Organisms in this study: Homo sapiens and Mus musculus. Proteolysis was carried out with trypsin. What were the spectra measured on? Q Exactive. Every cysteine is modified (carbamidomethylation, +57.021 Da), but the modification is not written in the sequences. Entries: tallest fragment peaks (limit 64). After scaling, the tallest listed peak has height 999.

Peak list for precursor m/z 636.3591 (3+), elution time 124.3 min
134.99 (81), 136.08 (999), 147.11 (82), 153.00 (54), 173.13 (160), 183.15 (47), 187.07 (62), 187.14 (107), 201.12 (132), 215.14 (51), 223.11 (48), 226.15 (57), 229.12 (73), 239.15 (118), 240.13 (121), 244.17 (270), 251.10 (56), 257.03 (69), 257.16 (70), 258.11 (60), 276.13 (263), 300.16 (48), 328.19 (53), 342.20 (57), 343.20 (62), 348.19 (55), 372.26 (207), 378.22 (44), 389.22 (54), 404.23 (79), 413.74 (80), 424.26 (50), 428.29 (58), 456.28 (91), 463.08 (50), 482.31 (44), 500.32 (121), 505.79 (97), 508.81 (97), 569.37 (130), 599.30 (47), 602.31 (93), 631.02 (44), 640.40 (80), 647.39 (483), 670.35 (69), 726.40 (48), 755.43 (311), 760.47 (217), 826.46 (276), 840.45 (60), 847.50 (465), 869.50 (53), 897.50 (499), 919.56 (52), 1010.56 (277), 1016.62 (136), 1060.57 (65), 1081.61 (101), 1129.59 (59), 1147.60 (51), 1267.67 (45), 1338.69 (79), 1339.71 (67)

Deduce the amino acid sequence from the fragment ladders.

A neutral mass of 1906.055 Da follows from the precursor at m/z 636.3591 with charge 3+.

y-ion ladder, read starting at the C-terminus, from H2O plus a proton (19.018):
y1 147.11: +128.09 = K
y2 244.17: +97.06 = P
y3 372.26: +128.09 = K
y4 500.32: +128.06 = Q
y5 647.39: +147.07 = F
y6 760.47: +113.08 = L/I
y7 847.50: +87.03 = S
y8 1010.56: +163.06 = Y
y9 1081.61: +71.05 = A
y(n) 1267.67: +186.06 = a gap (could be W, or A + D, or E + G, in either order)
Delta mass, final y ion to intact peptide (MH+): 639.39 = an unassigned stretch

Beginning at a proton (1.007), read the b ions from the N-terminus:
b(n) 343.20: +342.19 = a gap (could be R + W, in either order)
b(n) 456.28: +113.08 = L/I
b(n) 569.37: +113.09 = L/I
b(n) 640.40: +71.03 = A
b(n) 755.43: +115.03 = D
b(n) 826.46: +71.03 = A
b(n) 897.50: +71.04 = A
b(n) 1060.57: +163.07 = Y
b(n) 1147.60: +87.03 = S

Partial sequence: [342.19]LLADAAYSLFQKPK. L = Leu or Ile.

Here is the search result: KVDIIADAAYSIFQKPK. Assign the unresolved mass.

The gap of 342.19 is KVD, calculated 342.190.
Total: 1906.056 Da calculated, 1906.055 Da from the precursor.

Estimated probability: 0.99
Labelled peaks:
136.08 imm. Y
147.11 y(1)
173.13 internal-SI-28
187.07 internal-AD
201.12 internal-SI
223.11 internal-YS-28
226.15 y(2)-18
229.12 internal-DI
244.17 y(2)
251.10 internal-YS
257.16 internal-QK
258.11 internal-ADA
276.13 internal-FQ
300.16 internal-IAD
328.19 internal-VDI
342.20 internal-DII
343.20 b(3)
348.19 internal-SIF
372.26 y(3)
378.22 b(7)^2+
389.22 internal-IFQ
404.23 internal-FQK
413.74 b(8)^2+
424.26 y(7)^2+
428.29 a(4)
456.28 b(4)
482.31 y(4)-18
500.32 y(4)
505.79 y(8)^2+
569.37 b(5)
640.40 b(6)
647.39 y(5)
726.40 y(13)^2+
755.43 b(7)
760.47 y(6)
826.46 b(8)
840.45 y(15)^2+
847.50 y(7)
869.50 a(9)
897.50 b(9)
1010.56 y(8)
1060.57 b(10)
1081.61 y(9)
1129.59 b(11)-18
1147.60 b(11)
1267.67 y(11)